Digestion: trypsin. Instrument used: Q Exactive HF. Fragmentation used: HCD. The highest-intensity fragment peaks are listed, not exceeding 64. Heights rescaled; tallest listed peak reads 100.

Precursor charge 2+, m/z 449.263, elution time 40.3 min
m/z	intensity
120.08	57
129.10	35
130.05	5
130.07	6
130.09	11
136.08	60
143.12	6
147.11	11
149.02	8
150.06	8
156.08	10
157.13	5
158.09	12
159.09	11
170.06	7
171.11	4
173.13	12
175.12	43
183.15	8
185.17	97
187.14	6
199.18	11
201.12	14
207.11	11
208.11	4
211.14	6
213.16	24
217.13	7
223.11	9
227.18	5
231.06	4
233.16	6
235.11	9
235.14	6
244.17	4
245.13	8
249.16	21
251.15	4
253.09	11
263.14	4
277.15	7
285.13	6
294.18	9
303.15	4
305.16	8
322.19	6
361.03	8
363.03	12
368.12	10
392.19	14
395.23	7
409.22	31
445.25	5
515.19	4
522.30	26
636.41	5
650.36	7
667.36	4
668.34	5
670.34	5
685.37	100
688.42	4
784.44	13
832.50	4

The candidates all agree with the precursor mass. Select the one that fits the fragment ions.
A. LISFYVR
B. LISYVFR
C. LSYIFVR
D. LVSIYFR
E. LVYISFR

Option E, LVYISFR. Count of matched b and y ions: 3 for A, 4 for B, 3 for C, 5 for D and 7 for E.

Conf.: near certain, 99%
Assignments: y5 (685.37), a2 (185.17), imm Y (136.08), imm F (120.08), y1 (175.12), y3 (409.22), y4 (522.30), b2 (213.16), int YI-CO (249.16), y3-NH3 (392.19), int IS (201.12), y6 (784.44), int IS-CO (173.13), y1-NH3 (158.09), int SF-CO (207.11), int SF (235.11), y2-NH3 (305.16), int YI (277.15), y2 (322.19), int VY-CO (235.14), y5-NH3 (668.34), int VY (263.14), y5-H2O (667.36)